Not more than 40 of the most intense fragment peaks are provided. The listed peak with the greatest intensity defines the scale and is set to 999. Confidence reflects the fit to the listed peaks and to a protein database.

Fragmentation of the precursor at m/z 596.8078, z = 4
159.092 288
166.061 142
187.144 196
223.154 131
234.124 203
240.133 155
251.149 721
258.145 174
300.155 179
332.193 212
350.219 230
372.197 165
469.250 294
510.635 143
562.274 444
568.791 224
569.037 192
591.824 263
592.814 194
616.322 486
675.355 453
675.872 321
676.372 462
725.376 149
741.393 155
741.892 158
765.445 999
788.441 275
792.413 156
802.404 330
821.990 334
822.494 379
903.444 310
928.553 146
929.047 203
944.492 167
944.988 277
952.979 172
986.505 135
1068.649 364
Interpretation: LHVM(+15.99)YIGRPVPAMTWFHGQK
Confidence: 99%
Calculated monoisotopic mass: 2383.2082 Da; Matched intensity: 48%; Species: Mus musculus; Precursor neutral mass: 2383.202 Da; Stretches of unproven order: L1-H2, Y5-R8, P9-V10, P11-A12, G18-K20
Assignments:
251.149 b2
616.322 y5
676.372 b12 2+ M+1
802.404 y6
675.872 b12 2+
903.444 y7
469.250 y4
159.092 imm. W
944.988 y16 2+ M+1
591.824 b10 2+
350.219 b3
332.193 y3
300.155 y5-NH3 2+
258.145 y2-NH3
944.492 y16 2+
741.892 b13 2+ M+1
741.393 b13 2+
986.505 b8
223.154 a2

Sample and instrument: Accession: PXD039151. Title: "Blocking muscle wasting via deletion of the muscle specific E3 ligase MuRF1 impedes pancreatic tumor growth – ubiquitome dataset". Biological source: Mus musculus. Digestion protease: trypsin. Acquired on Orbitrap Fusion Lumos with HCD.